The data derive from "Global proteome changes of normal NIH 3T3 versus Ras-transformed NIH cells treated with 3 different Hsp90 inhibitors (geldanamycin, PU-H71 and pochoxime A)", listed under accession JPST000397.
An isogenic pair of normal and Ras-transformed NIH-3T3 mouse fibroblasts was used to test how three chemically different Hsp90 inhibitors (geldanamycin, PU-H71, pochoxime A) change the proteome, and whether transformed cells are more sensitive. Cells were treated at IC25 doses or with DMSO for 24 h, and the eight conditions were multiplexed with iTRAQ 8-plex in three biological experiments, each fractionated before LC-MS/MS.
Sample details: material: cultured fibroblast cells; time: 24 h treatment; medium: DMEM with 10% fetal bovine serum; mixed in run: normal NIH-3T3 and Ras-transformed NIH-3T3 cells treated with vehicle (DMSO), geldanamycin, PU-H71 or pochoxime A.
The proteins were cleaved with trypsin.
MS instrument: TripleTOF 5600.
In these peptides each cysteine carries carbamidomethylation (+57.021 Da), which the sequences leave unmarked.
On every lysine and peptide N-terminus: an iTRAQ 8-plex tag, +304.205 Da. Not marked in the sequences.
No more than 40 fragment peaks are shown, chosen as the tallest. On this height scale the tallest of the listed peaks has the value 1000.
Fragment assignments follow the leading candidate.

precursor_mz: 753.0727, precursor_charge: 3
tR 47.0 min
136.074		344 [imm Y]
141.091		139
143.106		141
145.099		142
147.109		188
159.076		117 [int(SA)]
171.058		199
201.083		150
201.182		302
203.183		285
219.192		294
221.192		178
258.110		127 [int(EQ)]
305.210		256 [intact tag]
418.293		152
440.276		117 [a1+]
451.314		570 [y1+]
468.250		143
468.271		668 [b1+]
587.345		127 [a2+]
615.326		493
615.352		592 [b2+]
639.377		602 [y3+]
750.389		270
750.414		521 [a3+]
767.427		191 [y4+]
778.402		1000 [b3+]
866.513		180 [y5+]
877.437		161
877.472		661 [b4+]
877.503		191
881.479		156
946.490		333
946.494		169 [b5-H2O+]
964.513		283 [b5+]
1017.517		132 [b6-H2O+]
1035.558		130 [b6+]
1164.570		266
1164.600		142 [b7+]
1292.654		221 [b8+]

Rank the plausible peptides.
  YFYVSAEQVVQGMK: 0.99